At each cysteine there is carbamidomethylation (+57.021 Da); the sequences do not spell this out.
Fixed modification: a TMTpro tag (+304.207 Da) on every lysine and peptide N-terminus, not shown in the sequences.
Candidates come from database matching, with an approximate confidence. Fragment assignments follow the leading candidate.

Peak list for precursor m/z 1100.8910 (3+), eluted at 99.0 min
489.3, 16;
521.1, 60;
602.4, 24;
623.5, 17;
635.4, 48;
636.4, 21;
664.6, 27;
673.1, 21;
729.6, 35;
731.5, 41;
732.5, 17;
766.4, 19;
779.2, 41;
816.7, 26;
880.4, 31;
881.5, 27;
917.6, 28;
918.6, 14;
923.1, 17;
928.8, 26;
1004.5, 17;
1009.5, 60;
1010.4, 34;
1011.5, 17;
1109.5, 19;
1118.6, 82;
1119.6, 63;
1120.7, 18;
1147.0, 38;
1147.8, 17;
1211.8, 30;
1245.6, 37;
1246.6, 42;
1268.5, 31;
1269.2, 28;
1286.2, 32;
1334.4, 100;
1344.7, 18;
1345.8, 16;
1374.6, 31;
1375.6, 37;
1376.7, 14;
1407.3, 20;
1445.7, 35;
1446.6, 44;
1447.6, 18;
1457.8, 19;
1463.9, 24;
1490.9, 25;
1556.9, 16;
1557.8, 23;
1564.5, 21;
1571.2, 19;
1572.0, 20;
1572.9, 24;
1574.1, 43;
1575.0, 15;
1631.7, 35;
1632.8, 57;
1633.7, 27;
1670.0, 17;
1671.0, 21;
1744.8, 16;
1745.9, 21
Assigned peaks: [(635.4, "y5"), (766.4, "y6 +M"), (880.4, "y7 +N"), (1009.5, "y8 +E"), (1245.6, "y10 +HV"), (623.5, "y10^2"), (1374.6, "y11 +E"), (1445.7, "y12 +A"), (1631.7, "y13 +W"), (816.7, "y13^2"), (1744.8, "y14 +I"), (489.3, "b2 +AL"), (602.4, "b3 +L"), (731.5, "b4 +E"), (917.6, "b6 +GE"), (1004.5, "b7 +S"), (1118.6, "b8 +N"), (1344.7, "b10 +PE"), (1457.8, "b11 +I"), (1556.9, "b12 +V"), (779.2, "b12^2"), (1670.0, "b13 +I"), (928.8, "b14^2 +W"), (1147.0, "b18^2"), (1268.5, "b20^2 +EN"), (636.4, "y5 iso1"), (732.5, "b4 iso1"), (918.6, "b6 iso1"), (1010.4, "y8 iso1"), (1119.6, "b8 iso1"), (1345.8, "b10 iso1"), (1671.0, "b13 iso1"), (1745.9, "y14 iso1")]
Peptide: ALLEGESNPEIVIWAEHVENMPSEFR
Confidence in the match: secure
Modifications: only the fixed ones
Monoisotopic mass: 3299.6457 Da
Bonds covered: 17 of 25
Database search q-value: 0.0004
Protein match: Synemin (SYNM, O15061)
Organism: Homo sapiens

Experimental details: The sample was taken from Homo sapiens. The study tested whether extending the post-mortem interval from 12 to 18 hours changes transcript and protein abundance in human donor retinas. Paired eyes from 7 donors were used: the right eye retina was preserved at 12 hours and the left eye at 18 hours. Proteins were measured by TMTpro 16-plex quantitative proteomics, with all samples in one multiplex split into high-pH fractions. Experimental condition: material: retina (macular punch inferior to fovea); mixed in multiplex: post-mortem interval 12 h and 18 h, 7 donors; fraction: high pH fraction 22% acetonitrile. The proteins had been digested by trypsin. Instrument and fragmentation method: Orbitrap Eclipse, CID. Fragment m/z values are accurate only to about 0.5.